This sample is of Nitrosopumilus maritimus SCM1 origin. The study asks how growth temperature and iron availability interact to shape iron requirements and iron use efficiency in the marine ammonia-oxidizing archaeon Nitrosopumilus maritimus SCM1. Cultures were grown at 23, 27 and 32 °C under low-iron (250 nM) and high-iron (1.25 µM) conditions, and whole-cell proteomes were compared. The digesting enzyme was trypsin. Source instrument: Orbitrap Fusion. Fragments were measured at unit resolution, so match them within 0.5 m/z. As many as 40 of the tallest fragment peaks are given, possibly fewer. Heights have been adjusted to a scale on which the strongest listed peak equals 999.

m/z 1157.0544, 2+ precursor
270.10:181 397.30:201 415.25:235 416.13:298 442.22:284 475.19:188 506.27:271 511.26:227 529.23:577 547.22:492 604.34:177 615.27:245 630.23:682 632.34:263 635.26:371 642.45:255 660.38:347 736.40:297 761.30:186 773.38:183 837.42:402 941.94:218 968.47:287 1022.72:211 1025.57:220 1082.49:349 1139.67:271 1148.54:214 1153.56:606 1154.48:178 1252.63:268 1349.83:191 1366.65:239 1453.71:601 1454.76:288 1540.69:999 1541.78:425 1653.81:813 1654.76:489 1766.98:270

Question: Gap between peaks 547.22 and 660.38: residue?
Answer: That is a gap of 113.16, so it matches leucine or isoleucine (L/I) (residue mass 113.08).

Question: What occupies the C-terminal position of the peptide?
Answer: K, lysine.

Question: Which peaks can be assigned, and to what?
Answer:
y4 506.27
y5 635.26
y6 736.40
y7 837.42
y8 968.47
y9 1082.49
y10 1153.56
y11 1252.63
y12 1366.65
y13 1453.71
y14 1540.69
y15 1653.81
y16 1766.98
b6 547.22
b7 660.38
b8 773.38
b3-H2O 270.10
b6-H2O 529.23
b7-H2O 642.45
a7 632.34
y10 iso1 1154.48
y13 iso1 1454.76
y14 iso1 1541.78
y15 iso1 1654.76

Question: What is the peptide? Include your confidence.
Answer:
- ISSMGAILSSNVANMTTEETEK [confident]

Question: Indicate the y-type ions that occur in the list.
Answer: y4, y5, y6, y7, y8, y9, y10, y11, y12, y13, y14, y15 and y16.

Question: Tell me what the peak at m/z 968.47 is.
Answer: The identity of the m/z 968.47 peak is y8: the last 8 residues (MTTEETEK), charge 1+.